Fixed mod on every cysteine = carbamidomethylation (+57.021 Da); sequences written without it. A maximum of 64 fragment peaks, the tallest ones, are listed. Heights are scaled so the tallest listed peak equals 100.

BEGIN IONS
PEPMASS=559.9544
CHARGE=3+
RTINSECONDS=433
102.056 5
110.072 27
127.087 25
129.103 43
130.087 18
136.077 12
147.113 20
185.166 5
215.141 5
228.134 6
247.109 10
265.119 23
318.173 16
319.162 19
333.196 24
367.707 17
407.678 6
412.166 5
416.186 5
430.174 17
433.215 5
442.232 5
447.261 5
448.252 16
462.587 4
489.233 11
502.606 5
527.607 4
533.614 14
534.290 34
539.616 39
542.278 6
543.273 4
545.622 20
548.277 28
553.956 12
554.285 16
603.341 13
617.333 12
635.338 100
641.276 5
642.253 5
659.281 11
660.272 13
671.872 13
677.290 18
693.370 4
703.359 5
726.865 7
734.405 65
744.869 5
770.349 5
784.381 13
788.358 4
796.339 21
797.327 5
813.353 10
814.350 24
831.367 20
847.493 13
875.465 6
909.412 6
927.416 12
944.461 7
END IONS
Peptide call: (carb)-EYHTEKLVTSKGDK
Assignment confidence: likely, 75%
Other contenders: EYHTEK(carb)LVTSKGDK (long shot, 25%)
The site of the modification is ambiguous.
Taxon: Homo sapiens
What each peak is, taking the likeliest candidate:
147.11: y1
319.16: y3
447.26: y4
534.29: y5
635.34: y6
318.17: y6++
734.41: y7
367.71: y7++
847.49: y8
603.34: y11++
671.87: y12++
448.25: y12+++
502.61: y13+++
831.37: b6
416.19: b6++
944.46: b7
129.10: y1-H2O
130.09: y1-NH3
617.33: y6-H2O
813.35: b6-H2O
407.68: b6-NH3++
927.42: b7-NH3
553.96: prec-H2O+++
554.29: prec-NH3+++
102.06: imm. E
110.07: imm. H
136.08: imm. Y

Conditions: The origin of the sample is Homo sapiens. Cleavage enzyme: trypsin. MS/MS fragmentation: HCD.